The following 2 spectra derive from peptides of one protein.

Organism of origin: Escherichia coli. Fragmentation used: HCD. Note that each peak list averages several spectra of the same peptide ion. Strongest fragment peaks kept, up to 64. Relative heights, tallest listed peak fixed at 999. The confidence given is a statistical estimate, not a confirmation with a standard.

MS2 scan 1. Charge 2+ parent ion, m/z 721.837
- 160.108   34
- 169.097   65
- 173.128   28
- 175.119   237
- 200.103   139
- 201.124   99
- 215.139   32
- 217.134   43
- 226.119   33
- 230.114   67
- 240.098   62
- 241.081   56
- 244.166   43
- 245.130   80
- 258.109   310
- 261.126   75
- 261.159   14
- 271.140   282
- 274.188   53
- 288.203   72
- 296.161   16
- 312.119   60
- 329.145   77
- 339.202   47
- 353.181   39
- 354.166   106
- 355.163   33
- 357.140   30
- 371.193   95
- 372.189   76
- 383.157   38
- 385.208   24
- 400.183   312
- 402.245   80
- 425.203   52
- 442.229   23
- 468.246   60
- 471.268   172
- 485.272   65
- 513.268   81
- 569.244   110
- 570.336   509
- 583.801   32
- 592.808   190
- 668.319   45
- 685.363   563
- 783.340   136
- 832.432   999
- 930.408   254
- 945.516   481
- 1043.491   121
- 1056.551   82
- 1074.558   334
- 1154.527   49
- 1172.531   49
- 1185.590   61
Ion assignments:
y1 175.119
AQ internal 200.103
QE-28 internal 230.114
QE-18 internal 240.098
QE internal 258.109
LF internal 261.159
b3 271.140
y2 274.188
AQE internal 329.145
QEL-18 internal 353.181
QEL internal 371.193
a4 372.189
b4-17 383.157
b4 400.183
y3 402.245
AQEL internal 442.229
y4-98 471.268
a5 485.272
b5 513.268
y4 569.244
y5-98 570.336
y5 668.319
y6-98 685.363
y6 783.340
y7-98 832.432
y7 930.408
y8-98 945.516
y8 1043.491
y9-98 1074.558
y9-18 1154.527
y9 1172.531
Leading candidate: AAQELFDVS(ph)QVR, probability 0.99

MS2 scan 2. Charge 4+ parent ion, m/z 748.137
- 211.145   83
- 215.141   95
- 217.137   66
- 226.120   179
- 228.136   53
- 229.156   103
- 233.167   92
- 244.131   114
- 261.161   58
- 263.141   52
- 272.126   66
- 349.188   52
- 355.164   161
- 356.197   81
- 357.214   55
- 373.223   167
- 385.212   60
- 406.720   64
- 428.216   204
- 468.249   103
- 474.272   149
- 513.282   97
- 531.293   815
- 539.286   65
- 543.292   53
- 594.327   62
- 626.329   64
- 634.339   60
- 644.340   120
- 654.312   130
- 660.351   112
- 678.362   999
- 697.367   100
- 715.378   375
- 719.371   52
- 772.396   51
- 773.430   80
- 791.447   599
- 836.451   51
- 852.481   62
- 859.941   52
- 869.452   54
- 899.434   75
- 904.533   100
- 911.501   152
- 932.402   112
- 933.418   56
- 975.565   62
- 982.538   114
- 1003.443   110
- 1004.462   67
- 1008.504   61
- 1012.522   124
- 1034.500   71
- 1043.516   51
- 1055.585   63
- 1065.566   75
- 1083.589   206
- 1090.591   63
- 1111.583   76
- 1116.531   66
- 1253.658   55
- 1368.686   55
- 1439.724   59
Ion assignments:
PQ internal 226.120
IF-28 internal 233.167
IF internal 261.161
b6-18(2+) 263.141
b8-18(2+) 349.188
PQE internal 355.164
y3-17 356.197
y3 373.223
b9(2+) 406.720
PQEL internal 468.249
y4 474.272
y5-18 513.282
y5 531.293
PQELA internal 539.286
b6 543.292
PVATPQ internal 594.327
b7-18 626.329
b7 644.340
PQELAD internal 654.312
y6-18 660.351
y6 678.362
b8-18 697.367
b8 715.378
b15(2+) 719.371
y7-18 773.430
y7 791.447
b18-18(2+) 859.941
y8 904.533
b10 911.501
y9 975.565
b11 982.538
b21-18(2+) 1034.500
b21(2+) 1043.516
a12 1055.585
b12-18 1065.566
b12 1083.589
y10 1090.591
y11 1253.658
y12 1368.686
y13 1439.724
Leading candidate: AGGKTQTAPVATPQELADYDAIIFGTPTR, probability 0.99

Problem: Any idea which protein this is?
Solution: NAD(P)H dehydrogenase (quinone) (wrbA, P0A8G6).

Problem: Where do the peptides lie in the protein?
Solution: AGGKTQTAPVATPQELADYDAIIFGTPTR (51-79), AAQELFDVSQVR (144-155).

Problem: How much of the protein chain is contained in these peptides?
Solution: Residues covered: 41; residues in the protein: 198; coverage: 21%.